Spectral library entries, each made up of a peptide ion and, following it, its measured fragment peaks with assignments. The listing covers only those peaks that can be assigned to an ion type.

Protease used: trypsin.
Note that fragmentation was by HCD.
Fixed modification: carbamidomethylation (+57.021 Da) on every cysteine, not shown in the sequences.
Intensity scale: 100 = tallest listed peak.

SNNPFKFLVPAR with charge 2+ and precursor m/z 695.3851
112.087, 9 imm. R-NH3
120.081, 94 imm. F
158.092, 11 y1-NH3+
175.119, 100 y1+
184.072, 8 b2-H2O+
185.055, 16 b2-NH3+
202.082, 55 b2+
229.129, 11 y2-NH3+
268.165, 11 int. VPA
316.124, 5 b3+
326.182, 28 y3-NH3+
343.207, 32 y3+
373.221, 7 int. PFK
442.274, 13 y4+
487.261, 5 int. NPFK
555.359, 20 y5+
702.428, 42 y6+
830.520, 12 y7+
977.585, 8 y8+
Assignment confidence: 0.99

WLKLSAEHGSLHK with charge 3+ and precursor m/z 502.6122
110.071, 100 imm. H
129.102, 81 y1-H2O+
130.086, 23 y1-NH3+
147.113, 19 y1+
159.091, 48 imm. W
240.133, 3 int. GSL-H2O
258.144, 5 int. GSL
266.161, 8 y2-H2O+
272.176, 19 a2+
282.119, 2 int. HGS
284.172, 8 y2+
330.682, 2 y6-H2O++
338.145, 2 int. AEH
339.687, 2 y6++
395.204, 7 y7-H2O++
474.238, 2 y9-H2O++
483.247, 3 y9++
523.296, 3 y5-H2O+
524.327, 2 b4-NH3+
530.782, 3 y10-H2O++
531.275, 2 y10-NH3++
539.787, 3 y10++
541.306, 7 y5+
603.831, 2 y11++
678.365, 5 y6+
878.445, 3 y8+
947.457, 2 y9-H2O+
965.476, 6 y9+
1060.538, 2 y10-H2O+
1078.570, 3 y10+
Assignment confidence: 0.99

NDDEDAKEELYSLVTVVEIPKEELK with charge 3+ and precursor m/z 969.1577
202.081, 8 a2+
230.076, 23 b2+
260.196, 13 y2+
282.180, 8 int. SLV-H2O
300.191, 9 int. SLV
328.187, 6 int. VVE
337.188, 5 int. PKE-H2O
342.199, 4 int. VEI
345.104, 8 b3+
355.197, 11 int. PKE
360.100, 6 int. DDE
371.230, 5 y3-H2O+
372.177, 9 int. EEL
389.238, 6 y3+
429.230, 6 int. TVVE
474.146, 7 b4+
484.240, 20 int. PKEE
500.272, 12 y4-H2O+
518.278, 11 y4+
580.244, 4 b10++
589.166, 7 b5+
597.323, 42 int. PKEEL
646.377, 5 y5+
660.209, 8 b6+
696.279, 9 b12-H2O++
705.288, 6 b12++
705.790, 9 b12++ M+1
725.414, 6 y6-H2O+
743.427, 100 y6+
856.512, 15 y7+
967.541, 7 y8-H2O+
985.557, 14 y8+
1046.386, 14 b9+
1084.619, 29 y9+
1159.464, 12 b10+
1183.674, 10 y10+
1284.734, 22 y11+
1391.552, 11 b12-H2O+
1409.551, 9 b12+
Assignment confidence: 0.99

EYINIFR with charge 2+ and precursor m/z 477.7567
84.045, 10 imm. E-H2O
86.097, 100 imm. L/I
87.056, 4 imm. N
102.055, 8 a1+
112.087, 3 imm. R-NH3
120.081, 37 imm. F
136.076, 36 imm. Y
158.092, 5 y1-NH3+
175.119, 18 y1+
200.139, 6 int. IN-CO
228.134, 9 int. IN
265.118, 14 a2+
275.101, 1 b2-H2O+
293.112, 2 b2+
305.160, 6 y2-NH3+
322.187, 6 y2+
435.271, 3 y3+
532.288, 3 y4-NH3+
549.314, 11 y4+
662.397, 6 y5+
Assignment confidence: 0.95